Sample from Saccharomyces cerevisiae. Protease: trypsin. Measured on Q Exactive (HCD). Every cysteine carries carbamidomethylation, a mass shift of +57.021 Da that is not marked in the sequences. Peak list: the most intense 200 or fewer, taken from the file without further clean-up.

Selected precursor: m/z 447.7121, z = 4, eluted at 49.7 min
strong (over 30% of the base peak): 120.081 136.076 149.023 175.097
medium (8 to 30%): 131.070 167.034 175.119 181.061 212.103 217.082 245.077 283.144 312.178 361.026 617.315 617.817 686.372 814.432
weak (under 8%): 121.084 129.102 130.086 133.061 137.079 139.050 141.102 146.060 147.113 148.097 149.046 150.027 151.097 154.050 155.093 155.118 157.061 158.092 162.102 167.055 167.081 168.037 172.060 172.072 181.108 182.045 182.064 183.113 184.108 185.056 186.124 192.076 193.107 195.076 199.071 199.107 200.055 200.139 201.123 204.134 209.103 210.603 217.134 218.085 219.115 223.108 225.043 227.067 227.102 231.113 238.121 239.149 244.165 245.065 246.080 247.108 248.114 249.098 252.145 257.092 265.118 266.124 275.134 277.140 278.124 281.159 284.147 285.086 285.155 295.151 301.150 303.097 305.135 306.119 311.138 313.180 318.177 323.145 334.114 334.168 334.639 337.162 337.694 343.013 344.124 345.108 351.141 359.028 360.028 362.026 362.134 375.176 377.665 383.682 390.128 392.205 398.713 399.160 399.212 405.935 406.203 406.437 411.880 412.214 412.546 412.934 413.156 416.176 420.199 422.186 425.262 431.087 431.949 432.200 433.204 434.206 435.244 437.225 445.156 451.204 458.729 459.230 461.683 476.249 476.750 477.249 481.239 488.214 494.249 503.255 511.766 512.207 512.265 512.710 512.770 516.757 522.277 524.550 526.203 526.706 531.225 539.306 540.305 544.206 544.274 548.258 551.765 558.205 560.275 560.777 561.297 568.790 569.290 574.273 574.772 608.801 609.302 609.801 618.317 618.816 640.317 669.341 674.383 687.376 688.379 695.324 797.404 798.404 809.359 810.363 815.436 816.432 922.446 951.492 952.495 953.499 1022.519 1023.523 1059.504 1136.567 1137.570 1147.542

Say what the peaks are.
120.081 Imm-F
121.084 Imm-F isotope
136.076 Imm-Y
137.079 Imm-Y isotope
158.092 y1-NH3
175.119 y1
217.082 a2
218.085 a2 isotope
227.067 b2-H2O
245.077 b2
246.080 b2 isotope
295.151 y2-NH3
312.178 y2
313.180 y2 isotope
323.145 internal-NAH
337.162 internal-AHQ
390.128 b3-H2O
411.880 y10³⁺
412.214 y10³⁺ isotope
412.546 y10³⁺ 2nd isotope
420.199 internal-PNAH
425.262 y3
451.204 internal-NAHQ
476.249 y7²⁺
476.750 y7²⁺ isotope
477.249 y7²⁺ 2nd isotope
503.255 y8-NH3²⁺
511.766 y8²⁺
512.265 internal-FNIH
522.277 y4-NH3
539.306 y4
540.305 y4 isotope
548.258 internal-PNAHQ
560.275 y9-NH3²⁺
560.777 y9-NH3²⁺ isotope
568.790 y9²⁺
569.290 y9²⁺ isotope
608.801 y10-NH3²⁺
617.315 y10²⁺
617.817 y10²⁺ isotope
618.317 y10²⁺ 2nd isotope
618.816 y10²⁺ 3rd isotope
669.341 y5-NH3
686.372 y5
687.376 y5 isotope
688.379 y5 2nd isotope
695.324 internal-PNAHQF
797.404 y6-NH3
798.404 y6-NH3 isotope
814.432 y6
815.436 y6 isotope
816.432 y6 2nd isotope
951.492 y7
952.495 y7 isotope
953.499 y7 2nd isotope
1022.519 y8
1023.523 y8 isotope
1136.567 y9
1137.570 y9 isotope

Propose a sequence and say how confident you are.
  DEYFPNAHQFNIHR (near certain, 99%)

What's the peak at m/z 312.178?
That peak, m/z 312.178, is y2: the last 2 residues (HR), charge 1+.

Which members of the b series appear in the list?
b2.